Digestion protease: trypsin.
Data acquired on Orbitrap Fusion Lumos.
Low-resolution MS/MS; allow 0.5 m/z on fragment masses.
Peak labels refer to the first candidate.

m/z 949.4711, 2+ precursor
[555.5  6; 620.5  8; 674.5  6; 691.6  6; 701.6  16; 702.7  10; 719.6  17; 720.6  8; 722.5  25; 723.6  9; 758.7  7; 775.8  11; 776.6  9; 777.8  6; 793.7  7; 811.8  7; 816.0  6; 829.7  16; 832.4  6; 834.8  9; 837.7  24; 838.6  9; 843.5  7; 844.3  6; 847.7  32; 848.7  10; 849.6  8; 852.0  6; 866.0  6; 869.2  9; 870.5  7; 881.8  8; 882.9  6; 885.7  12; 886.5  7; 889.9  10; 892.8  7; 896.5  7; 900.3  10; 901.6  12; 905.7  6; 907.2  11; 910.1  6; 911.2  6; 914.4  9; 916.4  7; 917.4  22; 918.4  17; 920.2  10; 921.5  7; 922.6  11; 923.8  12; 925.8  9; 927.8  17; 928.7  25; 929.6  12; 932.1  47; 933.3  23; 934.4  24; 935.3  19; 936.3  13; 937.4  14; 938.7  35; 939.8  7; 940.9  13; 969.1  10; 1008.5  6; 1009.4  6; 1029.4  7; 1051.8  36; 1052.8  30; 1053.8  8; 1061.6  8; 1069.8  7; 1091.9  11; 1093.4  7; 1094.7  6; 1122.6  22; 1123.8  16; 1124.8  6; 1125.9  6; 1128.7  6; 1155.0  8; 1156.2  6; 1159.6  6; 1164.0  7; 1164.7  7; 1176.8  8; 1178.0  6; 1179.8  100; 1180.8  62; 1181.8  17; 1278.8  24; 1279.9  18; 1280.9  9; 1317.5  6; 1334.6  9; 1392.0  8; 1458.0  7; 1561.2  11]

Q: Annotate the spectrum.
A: y6 722.5, y7 837.7, y9 1051.8, y10 1122.6, y11 1179.8, y12 1278.8, y13 1392.0, y15(2+) 811.8, b5 620.5, b6 719.6, b8 847.7, b11 1176.8, b6-H2O 701.6, b7-H2O 758.7, b8-H2O 829.7, b9-H2O 928.7, a6 691.6, p-H2O(2+) 940.9, b6 M+1 720.6, y6 M+1 723.6, y7 M+1 838.6, b8 M+1 848.7, b9-H2O M+1 929.6, y9 M+1 1052.8, y10 M+1 1123.8, b11 M+1 1178.0, y11 M+1 1180.8, y12 M+1 1279.9

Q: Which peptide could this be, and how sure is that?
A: YLTELVGAVDDGNNVYR, probability 99%

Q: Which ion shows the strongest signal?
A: The peak at m/z 1179.8 is y11: the last 11 residues (GAVDDGNNVYR), charge 1+.

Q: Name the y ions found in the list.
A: y6, y7, y9, y10, y11, y12, y13 and y15.

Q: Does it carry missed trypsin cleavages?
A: No missed sites.

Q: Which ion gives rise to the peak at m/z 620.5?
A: Ion: b5. m/z: 620.5. Corresponds to the first 5 residues (YLTEL), charge 1+.